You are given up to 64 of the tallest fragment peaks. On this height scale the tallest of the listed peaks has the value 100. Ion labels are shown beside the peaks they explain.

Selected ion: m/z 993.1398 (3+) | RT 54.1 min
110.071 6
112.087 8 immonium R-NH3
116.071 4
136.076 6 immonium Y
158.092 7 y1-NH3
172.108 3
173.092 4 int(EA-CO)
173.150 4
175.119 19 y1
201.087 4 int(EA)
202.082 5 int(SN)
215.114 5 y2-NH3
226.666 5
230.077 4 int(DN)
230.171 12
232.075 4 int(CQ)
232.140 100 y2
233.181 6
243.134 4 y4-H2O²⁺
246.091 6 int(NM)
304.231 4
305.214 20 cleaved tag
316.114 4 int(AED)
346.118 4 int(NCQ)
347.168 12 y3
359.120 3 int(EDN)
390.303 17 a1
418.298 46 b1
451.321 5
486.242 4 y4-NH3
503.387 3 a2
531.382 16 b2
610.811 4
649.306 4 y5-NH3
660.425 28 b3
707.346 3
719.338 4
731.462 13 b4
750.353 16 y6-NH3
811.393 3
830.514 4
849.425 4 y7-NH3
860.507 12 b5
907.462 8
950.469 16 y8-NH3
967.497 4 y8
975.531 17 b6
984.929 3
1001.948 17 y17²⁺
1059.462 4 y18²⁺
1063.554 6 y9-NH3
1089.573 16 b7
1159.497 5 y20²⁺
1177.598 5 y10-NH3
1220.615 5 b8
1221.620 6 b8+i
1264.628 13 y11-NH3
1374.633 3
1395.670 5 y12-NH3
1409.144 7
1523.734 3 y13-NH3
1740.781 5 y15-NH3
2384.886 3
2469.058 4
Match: (+304.21)-LIEAEDNMNCQMSNITVTYRDGR
Confidence: 0.99
Other possibilities: none close
Modified residues: a TMTpro tag on the N-terminus
Error: -3.0 ppm
Share of listed intensity explained: 84%
Measured neutral mass: 2976.398 Da

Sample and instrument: Sample origin: Homo sapiens. Protease for the digest: trypsin. Spectra were recorded on Orbitrap Exploris 480 using HCD fragmentation.